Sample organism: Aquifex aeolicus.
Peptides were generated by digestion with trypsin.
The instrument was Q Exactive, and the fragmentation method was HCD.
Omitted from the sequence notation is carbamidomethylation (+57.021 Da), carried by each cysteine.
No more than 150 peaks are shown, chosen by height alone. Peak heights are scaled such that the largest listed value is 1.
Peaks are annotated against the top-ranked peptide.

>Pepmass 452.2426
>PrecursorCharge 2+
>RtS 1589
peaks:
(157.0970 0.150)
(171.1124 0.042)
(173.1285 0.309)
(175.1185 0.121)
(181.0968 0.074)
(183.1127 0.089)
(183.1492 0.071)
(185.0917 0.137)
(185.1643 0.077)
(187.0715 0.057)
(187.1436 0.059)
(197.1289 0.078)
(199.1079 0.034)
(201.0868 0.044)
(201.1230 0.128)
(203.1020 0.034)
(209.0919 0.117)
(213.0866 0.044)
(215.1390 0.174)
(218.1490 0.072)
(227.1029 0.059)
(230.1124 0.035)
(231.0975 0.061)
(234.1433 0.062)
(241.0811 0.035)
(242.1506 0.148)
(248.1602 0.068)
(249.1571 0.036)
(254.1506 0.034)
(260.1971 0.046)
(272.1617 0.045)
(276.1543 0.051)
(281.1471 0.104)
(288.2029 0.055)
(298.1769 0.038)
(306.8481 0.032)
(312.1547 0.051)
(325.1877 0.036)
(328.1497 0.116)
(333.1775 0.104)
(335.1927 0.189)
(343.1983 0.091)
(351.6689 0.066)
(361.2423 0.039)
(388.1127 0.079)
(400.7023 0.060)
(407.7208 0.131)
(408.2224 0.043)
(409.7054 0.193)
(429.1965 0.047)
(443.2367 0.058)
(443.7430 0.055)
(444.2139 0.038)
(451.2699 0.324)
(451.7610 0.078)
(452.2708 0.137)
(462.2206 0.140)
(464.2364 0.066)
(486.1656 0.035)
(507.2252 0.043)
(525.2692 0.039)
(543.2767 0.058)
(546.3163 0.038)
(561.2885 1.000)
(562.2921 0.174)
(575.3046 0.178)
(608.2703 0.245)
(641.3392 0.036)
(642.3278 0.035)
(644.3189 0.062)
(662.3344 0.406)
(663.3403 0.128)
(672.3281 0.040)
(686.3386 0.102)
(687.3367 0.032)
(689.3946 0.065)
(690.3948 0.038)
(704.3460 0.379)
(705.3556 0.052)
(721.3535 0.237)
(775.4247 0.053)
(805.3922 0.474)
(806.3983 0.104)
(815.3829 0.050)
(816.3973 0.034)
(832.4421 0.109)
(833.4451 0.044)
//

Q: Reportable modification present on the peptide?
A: Negative.

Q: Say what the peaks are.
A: {"234.1433": "y2+", "335.1927": "y3+", "464.2364": "y4+", "561.2885": "y5+", "281.1471": "y5++", "662.3344": "y6+", "775.4247": "y7+", "832.4421": "y8+", "242.1506": "b3+", "343.1983": "b4+", "543.2767": "y5-H2O+", "644.3189": "y6-H2O+", "407.7208": "y8-H2O++", "325.1877": "b4-H2O+", "443.2367": "parent-H2O++", "254.1506": "internal-GLT-H2O", "272.1617": "internal-GLT", "328.1497": "internal-TPE", "429.1965": "internal-TPET", "408.2224": "y8-H2O++ iso1", "443.7430": "parent-H2O++ iso1", "562.2921": "y5+ iso1", "663.3403": "y6+ iso1", "833.4451": "y8+ iso1"}

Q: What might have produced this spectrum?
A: AGLTPETSK (99%)
Likely also present: SPLTCEAK, 2+, precursor 453.22. Ions: b2+ 185.0917, y2+ 218.1490, b3+ 298.1769, y4+ 507.2252, y5+ 608.2703, y6+ 721.3535